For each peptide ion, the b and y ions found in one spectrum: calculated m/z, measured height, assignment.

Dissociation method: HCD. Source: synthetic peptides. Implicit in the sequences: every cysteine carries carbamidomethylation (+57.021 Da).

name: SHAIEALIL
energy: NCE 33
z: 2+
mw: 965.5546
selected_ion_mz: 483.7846
mz: [132.102, 225.098, 245.186, 296.135, 409.219, 538.262, 609.299, 722.383, 835.467]
intensity: [0.210, 0.110, 0.150, 0.210, 0.160, 0.190, 1.000, 0.560, 0.040]
ann: ["y1", "b2", "y2", "b3", "b4", "b5", "b6", "b7", "b8"]

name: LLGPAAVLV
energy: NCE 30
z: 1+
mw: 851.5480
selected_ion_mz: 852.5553
mz: [227.175, 231.170, 284.197, 330.239, 381.250, 401.276, 452.287, 523.324, 569.366, 622.392, 626.387, 735.476, 739.471]
intensity: [0.040, 0.070, 0.180, 0.020, 0.050, 0.020, 0.390, 0.740, 0.150, 1.000, 0.140, 0.180, 0.020]
ann: ["b2", "y2", "b3", "y3", "b4", "y4", "b5", "b6", "y6", "b7", "y7", "b8", "y8"]

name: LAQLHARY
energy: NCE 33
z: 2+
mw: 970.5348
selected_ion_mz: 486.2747
mz: [182.081, 185.128, 273.643, 313.187, 330.185, 338.182, 394.214, 395.738, 409.219, 426.271, 429.733, 546.278, 563.330, 659.362, 787.421, 858.458]
intensity: [0.050, 0.230, 0.130, 0.290, 0.130, 0.100, 0.100, 0.040, 0.390, 0.030, 0.430, 1.000, 0.030, 0.780, 0.640, 0.330]
ann: ["y1", "b2", "y4++", "b3", "y5++", "y2", "y6++", "b7++", "y3", "b4", "y7++", "y4", "b5", "y5", "y6", "y7"]